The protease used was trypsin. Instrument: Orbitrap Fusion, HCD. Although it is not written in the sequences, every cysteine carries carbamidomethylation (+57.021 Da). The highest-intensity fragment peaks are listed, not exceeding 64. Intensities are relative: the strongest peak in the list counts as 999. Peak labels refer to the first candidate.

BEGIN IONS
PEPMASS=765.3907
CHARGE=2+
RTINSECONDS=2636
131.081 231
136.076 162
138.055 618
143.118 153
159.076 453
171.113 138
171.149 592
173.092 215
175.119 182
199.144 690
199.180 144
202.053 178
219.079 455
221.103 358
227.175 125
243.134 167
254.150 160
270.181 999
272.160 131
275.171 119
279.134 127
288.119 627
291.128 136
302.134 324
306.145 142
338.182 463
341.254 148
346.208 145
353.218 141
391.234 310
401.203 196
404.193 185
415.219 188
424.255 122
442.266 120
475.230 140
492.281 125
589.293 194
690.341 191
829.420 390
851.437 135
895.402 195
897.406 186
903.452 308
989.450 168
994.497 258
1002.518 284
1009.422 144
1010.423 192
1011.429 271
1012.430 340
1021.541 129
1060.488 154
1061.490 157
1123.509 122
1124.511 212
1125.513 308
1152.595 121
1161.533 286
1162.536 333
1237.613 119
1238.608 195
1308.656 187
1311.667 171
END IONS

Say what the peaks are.
171.15 a2; 199.14 b2; 254.15 internal AVT-H2O; 270.18 b3; 272.16 internal AVT; 404.19 y3; 475.23 y4; 829.42 y8; 989.45 y9; 1060.49 y10; 1061.49 y10 M+1; 1161.53 y11; 1162.54 y11 M+1

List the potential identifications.
1. VVAVTACPTGVAHTF (0.99)

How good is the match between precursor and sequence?
Compared with the calculated m/z (765.3927), the error amounts to -2.6 ppm.

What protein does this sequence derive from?
PTS system fructose-specific EIIB'BC component (fruA, P20966), residues 106 to 120.